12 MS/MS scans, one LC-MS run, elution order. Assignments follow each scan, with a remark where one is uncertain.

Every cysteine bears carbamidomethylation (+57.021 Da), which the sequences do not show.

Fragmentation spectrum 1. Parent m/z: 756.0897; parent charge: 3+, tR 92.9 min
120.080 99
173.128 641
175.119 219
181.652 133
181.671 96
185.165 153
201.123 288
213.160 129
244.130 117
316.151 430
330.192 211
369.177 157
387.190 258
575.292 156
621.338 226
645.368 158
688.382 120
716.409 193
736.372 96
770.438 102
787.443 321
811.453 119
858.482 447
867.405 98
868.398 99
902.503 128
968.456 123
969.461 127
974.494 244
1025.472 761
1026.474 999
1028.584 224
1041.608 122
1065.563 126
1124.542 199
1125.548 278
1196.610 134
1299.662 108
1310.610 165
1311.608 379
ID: LTGQTVAVVGSGPAGLAAAQQLTR [fairly high, 90%]
Mods: none; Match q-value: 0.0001; Order not fixed by the main ion series: L1-V8, V9-A14, G15-L16, Q20-T23
Identified fragments:
858.482 → y8
787.443 → y7
1028.584 → y10
175.119 → y1
716.409 → y6
645.368 → y5
770.438 → b8

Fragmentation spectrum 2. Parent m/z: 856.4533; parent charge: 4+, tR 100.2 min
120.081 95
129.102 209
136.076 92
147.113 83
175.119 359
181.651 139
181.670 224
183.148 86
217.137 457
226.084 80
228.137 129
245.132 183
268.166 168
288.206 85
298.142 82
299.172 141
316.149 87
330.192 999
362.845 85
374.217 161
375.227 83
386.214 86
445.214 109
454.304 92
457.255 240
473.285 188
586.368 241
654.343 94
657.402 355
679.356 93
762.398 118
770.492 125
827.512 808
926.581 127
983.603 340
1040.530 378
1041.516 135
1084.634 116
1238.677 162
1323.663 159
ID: MIEAAEASGQLKPGGTIVEPTSGNTGVGLALVAQR [fairly high, 90%]
Mods: none; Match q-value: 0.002; Order not fixed by the main ion series: M1-I2, E3-A4, A5-N24, A33-Q34
Identified fragments:
827.512 → y8
217.137 → a2
175.119 → y1
657.402 → y6
983.603 → y10
586.368 → y5
473.285 → y4
245.132 → b2
1238.677 → y13-NH3
374.217 → y3
299.172 → internal GQL
926.581 → y9
770.492 → y7
1084.634 → y11
445.214 → b4

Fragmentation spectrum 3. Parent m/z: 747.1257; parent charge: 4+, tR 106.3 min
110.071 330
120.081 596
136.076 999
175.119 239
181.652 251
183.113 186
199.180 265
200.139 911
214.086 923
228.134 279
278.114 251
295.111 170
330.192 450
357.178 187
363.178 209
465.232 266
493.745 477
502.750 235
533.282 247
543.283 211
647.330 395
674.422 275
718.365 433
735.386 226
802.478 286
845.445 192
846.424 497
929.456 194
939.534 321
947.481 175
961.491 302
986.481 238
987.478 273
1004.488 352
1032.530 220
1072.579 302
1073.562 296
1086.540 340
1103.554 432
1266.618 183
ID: FM(+15.99)SAGDLAIAAHDALTTSEQHQATTILR [fairly high, 90%]
Mods: oxidation on M2; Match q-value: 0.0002; Order not fixed by the main ion series: F1-M2, S3-I9, H12-Q20, A23-L27
Identified fragments:
120.081 → Imm-F
110.071 → Imm-H
939.534 → y8
961.491 → y17++
802.478 → y7
674.422 → y6
175.119 → y1
1032.530 → y19++
357.178 → internal AGDL
295.111 → b2

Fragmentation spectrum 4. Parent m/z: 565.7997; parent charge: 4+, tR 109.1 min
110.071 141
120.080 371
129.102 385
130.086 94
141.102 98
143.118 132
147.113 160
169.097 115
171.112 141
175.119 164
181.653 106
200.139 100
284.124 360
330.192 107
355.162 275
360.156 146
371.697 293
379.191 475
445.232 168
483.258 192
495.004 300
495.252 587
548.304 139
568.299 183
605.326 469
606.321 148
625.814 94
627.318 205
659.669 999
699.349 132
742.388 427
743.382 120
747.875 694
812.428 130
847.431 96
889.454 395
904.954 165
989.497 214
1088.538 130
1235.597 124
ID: LGLPADAKPFDFVFHGGSGSLK [high, 99%]
Mods: none; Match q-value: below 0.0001; Order not fixed by the main ion series: L1-G2, D6-K8, F12-V13, G17-L21
Identified fragments:
659.669 → y19+++
747.875 → y14++
495.252 → y19++++ isotope
605.326 → y7
742.388 → y8
889.454 → y9
129.102 → y1-H2O
120.080 → Imm-F
284.124 → internal PAD
495.004 → y19++++
371.697 → y8++
355.162 → internal PADA
627.318 → y18+++
483.258 → internal PADAK
568.299 → y11++
445.232 → y9++
904.954 → y17++
147.113 → y1
360.156 → internal PFD
110.071 → Imm-H
171.112 → b2
548.304 → y6
143.118 → a2
699.349 → y13++
169.097 → internal PA
200.139 → internal AK
141.102 → internal PA-CO
625.814 → y12++
130.086 → y1-NH3

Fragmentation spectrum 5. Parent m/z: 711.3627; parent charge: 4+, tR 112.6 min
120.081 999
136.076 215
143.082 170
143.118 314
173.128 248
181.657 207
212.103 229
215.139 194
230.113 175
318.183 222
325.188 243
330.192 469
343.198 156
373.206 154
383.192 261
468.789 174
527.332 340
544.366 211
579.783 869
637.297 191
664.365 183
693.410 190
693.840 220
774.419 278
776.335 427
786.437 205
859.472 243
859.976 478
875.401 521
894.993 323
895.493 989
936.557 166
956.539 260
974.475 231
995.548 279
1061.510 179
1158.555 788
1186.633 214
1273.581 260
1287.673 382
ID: GIFPAVDPLASSSTILDPSVVGDEHYR [fairly high, 90%]
Mods: none; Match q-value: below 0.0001; Order not fixed by the main ion series: G1-F3, P4-I15, G22-R27
Identified fragments:
120.081 → Imm-F
579.783 → y10++
1158.555 → y10
875.401 → y7
776.335 → y6
143.118 → a2
383.192 → internal PAVD
1273.581 → y11
974.475 → y8
318.183 → b3
693.840 → y12++
136.076 → Imm-Y
215.139 → internal TI
637.297 → y11++
1061.510 → y9
343.198 → internal SVVG

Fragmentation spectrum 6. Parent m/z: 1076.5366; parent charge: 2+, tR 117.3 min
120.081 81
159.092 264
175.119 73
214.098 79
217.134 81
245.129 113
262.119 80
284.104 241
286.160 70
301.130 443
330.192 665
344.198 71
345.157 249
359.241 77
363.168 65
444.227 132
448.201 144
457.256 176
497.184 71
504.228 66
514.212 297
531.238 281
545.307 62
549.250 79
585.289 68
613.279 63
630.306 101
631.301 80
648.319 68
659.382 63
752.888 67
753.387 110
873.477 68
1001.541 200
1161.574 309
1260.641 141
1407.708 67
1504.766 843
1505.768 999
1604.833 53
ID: WNFTVPFVCGATNLGEALR [high, 99%]
Mods: only the fixed ones; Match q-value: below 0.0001; Order not fixed by the main ion series: W1-N2, G10-A11, T12-L14, G15-E16, A17-L18
Identified fragments:
1505.768 → y14 isotope
1504.766 → y14
301.130 → b2
1161.574 → y11
531.238 → b4-H2O
159.092 → Imm-W
345.157 → internal NFT-H2O
284.104 → b2-NH3
1001.541 → y10
448.201 → b3
1260.641 → y12
245.129 → internal PF
753.387 → y14++ isotope
630.306 → b5-H2O
217.134 → internal PF-CO
120.081 → Imm-F
262.119 → internal NF
549.250 → b4
359.241 → y3
175.119 → y1
344.198 → internal VPF
648.319 → b5
873.477 → y8
752.888 → y14++
1407.708 → y13
504.228 → internal PFVC
363.168 → internal NFT
545.307 → y5

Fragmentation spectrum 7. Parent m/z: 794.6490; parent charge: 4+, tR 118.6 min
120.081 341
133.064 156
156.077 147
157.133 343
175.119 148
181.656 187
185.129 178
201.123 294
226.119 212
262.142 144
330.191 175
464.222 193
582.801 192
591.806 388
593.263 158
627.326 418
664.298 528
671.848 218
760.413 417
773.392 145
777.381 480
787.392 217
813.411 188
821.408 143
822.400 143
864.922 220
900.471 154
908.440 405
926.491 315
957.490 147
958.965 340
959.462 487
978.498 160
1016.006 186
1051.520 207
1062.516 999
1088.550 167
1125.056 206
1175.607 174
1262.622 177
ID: EVETKEQIAATAAISAGDQSIGDLIAEAMDK [fairly high, 90%]
Mods: none; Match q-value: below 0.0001; Order not fixed by the main ion series: E1-I8, A9-A13, I14-Q19, G22-L24, A28-M29, D30-K31
Identified fragments:
1062.516 → y10
664.298 → y6
777.381 → y7
627.326 → b12-H2O++
908.440 → y18-H2O++
591.806 → b11-H2O++
157.133 → internal IA-CO
201.123 → a2
671.848 → b13++
464.222 → y4
185.129 → internal IA
1262.622 → y12
1175.607 → y11
593.263 → y5
957.490 → b8
262.142 → y2

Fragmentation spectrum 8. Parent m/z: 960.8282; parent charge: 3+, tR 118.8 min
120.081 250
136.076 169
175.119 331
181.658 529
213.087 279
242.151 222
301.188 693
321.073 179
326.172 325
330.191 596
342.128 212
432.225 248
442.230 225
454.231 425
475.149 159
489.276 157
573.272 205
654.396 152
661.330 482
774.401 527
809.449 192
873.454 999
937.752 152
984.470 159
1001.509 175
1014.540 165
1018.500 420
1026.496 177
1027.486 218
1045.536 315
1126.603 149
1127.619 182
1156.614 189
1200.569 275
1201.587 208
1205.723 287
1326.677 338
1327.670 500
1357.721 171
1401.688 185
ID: WMGSGPLTGLAEIQLPDLQPGSSIMPGK [low, 60%]
Identified fragments:
873.454 → y9
301.188 → y3
1327.670 → y13 isotope
454.231 → internal QLPD
1326.677 → y13
326.172 → internal LPD
1200.569 → b12
432.225 → y4
442.230 → internal AEIQ
242.151 → internal GLA
573.272 → internal PGSSIM
1001.509 → y10
984.470 → y10-NH3

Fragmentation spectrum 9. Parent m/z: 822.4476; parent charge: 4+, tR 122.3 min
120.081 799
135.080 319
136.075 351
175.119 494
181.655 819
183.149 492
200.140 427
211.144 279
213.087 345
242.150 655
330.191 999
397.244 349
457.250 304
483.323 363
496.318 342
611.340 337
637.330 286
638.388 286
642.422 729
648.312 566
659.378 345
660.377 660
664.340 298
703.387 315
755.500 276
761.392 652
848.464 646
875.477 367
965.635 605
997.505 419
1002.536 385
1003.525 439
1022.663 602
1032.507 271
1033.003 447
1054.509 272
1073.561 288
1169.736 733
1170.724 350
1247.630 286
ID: IQPTVVVDPDPDGPLMSNEIFGPILPVVTVK [low, 60%]
Identified fragments:
120.081 → Imm-F
1169.736 → y11
642.422 → y6
242.150 → b2
965.635 → y9
1022.663 → y10
483.323 → y9++
397.244 → internal PTVV
611.340 → internal PTVVVD
638.388 → b6
755.500 → y7

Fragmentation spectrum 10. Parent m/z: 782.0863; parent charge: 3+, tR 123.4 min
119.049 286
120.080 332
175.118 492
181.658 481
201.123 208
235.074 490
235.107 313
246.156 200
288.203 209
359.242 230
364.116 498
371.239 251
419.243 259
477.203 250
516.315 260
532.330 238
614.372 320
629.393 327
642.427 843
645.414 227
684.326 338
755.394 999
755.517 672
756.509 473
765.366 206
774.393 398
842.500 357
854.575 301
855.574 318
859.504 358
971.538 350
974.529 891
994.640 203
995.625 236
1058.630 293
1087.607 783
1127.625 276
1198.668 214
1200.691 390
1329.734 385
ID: GETTTCAIIGGGPAGM(+15.99)VLGLLLAR [fairly high, 90%]
Mods: oxidation on M16; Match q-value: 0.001; Order not fixed by the main ion series: G1-A14, G15-M16, G19-L21
Identified fragments:
642.427 → y6
755.517 → y7
175.118 → y1
855.574 → y8 isotope
854.575 → y8
1058.630 → y10
359.242 → y3
994.640 → y10-CH4SO
246.156 → y2

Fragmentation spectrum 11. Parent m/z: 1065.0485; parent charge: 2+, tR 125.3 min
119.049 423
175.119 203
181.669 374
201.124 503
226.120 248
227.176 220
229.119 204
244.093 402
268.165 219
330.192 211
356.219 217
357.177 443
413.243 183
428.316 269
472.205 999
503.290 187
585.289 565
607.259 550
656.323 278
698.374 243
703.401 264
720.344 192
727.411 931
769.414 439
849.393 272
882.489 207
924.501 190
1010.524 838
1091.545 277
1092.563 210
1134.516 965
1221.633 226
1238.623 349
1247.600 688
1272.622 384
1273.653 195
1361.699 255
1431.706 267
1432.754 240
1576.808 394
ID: DLQDIIAILGIDELSEEDK [high, 99%]
Mods: none; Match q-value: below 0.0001; Order not fixed by the main ion series: D1-L2, G10-D12, S15-K19
Identified fragments:
472.205 → b4
1134.516 → y10
1247.600 → y11
585.289 → b5
607.259 → y5
201.124 → a2
357.177 → b3
769.414 → b7
244.093 → internal QD
849.393 → y7
1431.706 → y13
698.374 → b6
882.489 → b8
229.119 → b2
720.344 → y6
413.243 → internal DIIA
Probably mixed in: LIELFELFDPADPEVVAGR, 2+, precursor 1065.56. Ions: y1 175.119, b2 227.176, b3 356.219, y7 727.411, y10 1010.524, y12 1272.622

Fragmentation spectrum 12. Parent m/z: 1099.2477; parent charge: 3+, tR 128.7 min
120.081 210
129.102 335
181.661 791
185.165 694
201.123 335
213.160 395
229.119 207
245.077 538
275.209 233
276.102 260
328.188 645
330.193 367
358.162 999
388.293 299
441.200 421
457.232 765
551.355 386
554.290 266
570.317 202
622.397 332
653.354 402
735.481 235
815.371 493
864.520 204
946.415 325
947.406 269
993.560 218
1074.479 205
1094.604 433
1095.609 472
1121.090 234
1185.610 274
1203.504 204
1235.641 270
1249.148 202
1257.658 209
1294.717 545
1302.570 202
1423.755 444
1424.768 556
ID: VLDELTLTKTDLEM(+15.99)QIESLNEELAYLKK [fairly high, 90%]
Mods: oxidation on M14; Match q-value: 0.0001; Order not fixed by the main ion series: V1-L2, T6-N20
Identified fragments:
358.162 → internal LDE
457.232 → b4
185.165 → a2
328.188 → b3
653.354 → b6-H2O
213.160 → b2
551.355 → y4
129.102 → y1-H2O
622.397 → y5
388.293 → y3
735.481 → y6
275.209 → y2
993.560 → y8
864.520 → y7
570.317 → b5

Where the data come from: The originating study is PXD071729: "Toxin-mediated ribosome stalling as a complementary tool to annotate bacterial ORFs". The material is from Mycobacterium tuberculosis H37Rv. The study uses induction of the ribosome-stalling toxin VapC4 in Mycobacterium tuberculosis to find newly synthesized proteins and help annotate open reading frames. A vapC4 expression plasmid was induced (or not) with anhydrotetracycline in a parental strain and a vapBC4 deletion strain, and nascent proteins were labelled and enriched. Peptides were produced with trypsin as the protease. Source instrument: Orbitrap Eclipse.